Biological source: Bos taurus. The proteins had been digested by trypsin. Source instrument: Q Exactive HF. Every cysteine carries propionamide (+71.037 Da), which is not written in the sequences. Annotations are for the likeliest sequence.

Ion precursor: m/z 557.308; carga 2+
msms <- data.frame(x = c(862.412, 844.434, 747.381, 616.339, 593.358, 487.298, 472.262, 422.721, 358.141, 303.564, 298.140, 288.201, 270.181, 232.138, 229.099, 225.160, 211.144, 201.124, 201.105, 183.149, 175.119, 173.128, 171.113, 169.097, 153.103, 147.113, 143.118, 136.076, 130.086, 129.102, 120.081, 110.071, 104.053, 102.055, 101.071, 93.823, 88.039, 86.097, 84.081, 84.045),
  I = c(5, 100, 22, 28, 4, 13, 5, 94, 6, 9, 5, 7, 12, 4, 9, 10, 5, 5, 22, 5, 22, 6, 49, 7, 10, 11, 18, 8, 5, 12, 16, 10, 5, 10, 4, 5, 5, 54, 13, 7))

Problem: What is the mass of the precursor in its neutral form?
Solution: The expression (m/z − 1.00728) × 2 evaluates to 1112.601 Da.

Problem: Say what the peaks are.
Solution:
  844.43 y7
  422.72 y7²⁺
  86.10 Imm-L/I
  171.11 b2
  616.34 y5
  175.12 y1
  747.38 y6
  201.11 internal PM-CO
  143.12 a2
  487.30 y4
  270.18 b3
  102.06 Imm-E
  153.10 b2-H2O
  229.10 internal PM
  84.05 Imm-E-H2O
  288.20 y2
  358.14 internal PME
  104.05 Imm-M
  101.07 Imm-Q

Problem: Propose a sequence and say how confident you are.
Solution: GLVPMEQAIR (secure)

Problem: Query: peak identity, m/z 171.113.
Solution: The peak at m/z 171.113 belongs to b2, i.e. the first 2 residues (GL), charge 1+.

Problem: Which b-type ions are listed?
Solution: b2 and b3.

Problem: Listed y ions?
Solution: y1, y2, y4, y5, y6 and y7.

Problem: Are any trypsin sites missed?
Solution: No missed sites.